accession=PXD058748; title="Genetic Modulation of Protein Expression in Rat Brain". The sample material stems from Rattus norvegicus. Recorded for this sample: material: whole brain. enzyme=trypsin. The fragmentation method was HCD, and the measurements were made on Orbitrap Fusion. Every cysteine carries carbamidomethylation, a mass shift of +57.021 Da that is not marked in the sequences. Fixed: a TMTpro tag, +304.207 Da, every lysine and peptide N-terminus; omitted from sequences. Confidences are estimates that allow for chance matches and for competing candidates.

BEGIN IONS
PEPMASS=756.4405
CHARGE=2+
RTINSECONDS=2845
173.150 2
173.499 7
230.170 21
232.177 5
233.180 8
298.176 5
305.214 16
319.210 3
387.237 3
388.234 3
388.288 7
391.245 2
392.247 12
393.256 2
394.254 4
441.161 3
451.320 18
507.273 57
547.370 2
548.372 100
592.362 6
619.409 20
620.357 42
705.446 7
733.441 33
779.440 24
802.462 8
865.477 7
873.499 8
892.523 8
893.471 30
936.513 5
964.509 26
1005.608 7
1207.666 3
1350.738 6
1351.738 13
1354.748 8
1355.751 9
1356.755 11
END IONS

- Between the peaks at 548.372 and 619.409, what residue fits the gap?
  The peaks are 71.037 apart, matching alanine (A) with residue mass 71.037.

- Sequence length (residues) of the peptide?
  8 residues in total.

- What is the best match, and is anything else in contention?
  SDLICAPK - high

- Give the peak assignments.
  tag ion = 305.21, b1 = 392.25, y1 = 451.32, b2 = 507.27, y2 = 548.37, a3 = 592.36, y3 = 619.41, b3 = 620.36, a4 = 705.45, b4 = 733.44, y4 = 779.44, a5 = 865.48, y5 = 892.52, b5 = 893.47, a6 = 936.51, b6 = 964.51, y6 = 1005.61